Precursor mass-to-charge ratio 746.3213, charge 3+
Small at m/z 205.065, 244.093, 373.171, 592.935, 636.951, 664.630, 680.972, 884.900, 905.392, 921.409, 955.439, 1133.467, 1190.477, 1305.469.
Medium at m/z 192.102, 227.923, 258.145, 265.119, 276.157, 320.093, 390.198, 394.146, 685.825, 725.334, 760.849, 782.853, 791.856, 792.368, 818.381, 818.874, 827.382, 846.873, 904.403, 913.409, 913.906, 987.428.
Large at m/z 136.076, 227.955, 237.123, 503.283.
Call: YTM[+15.9949]GDAPDYDRSQW[+31.9898]LNEK
Confidence in the match: fair, 80%
Explained peaks: 136.076 = imm(Y); 205.065 = M[+15.9949]G internal; 237.123 = a2; 244.093 = NE internal; 258.145 = y2-H2O; 265.119 = b2; 276.157 = y2; 320.093 = M[+15.9949]GD internal; 373.171 = y3-NH3; 390.198 = y3; 394.146 = b3-H2O; 503.283 = y4; 685.825 = y10 2+; 782.853 = y12-H2O 2+; 791.856 = y12 2+; 818.381 = y13-H2O 2+; 818.874 = y13-NH3 2+; 827.382 = y13 2+; 884.900 = y14 2+; 904.403 = y15-H2O 2+; 913.409 = y15 2+; 913.906 = y15 2+ isotope

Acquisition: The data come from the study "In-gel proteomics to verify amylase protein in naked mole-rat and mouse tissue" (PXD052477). Species listed for the study: Mus musculus and Heterocephalus glaber. Experimental condition: extract: in-gel tryptic digest. Protease: trypsin. The instrument in this experiment was Orbitrap Exploris 480; ions were fragmented by HCD.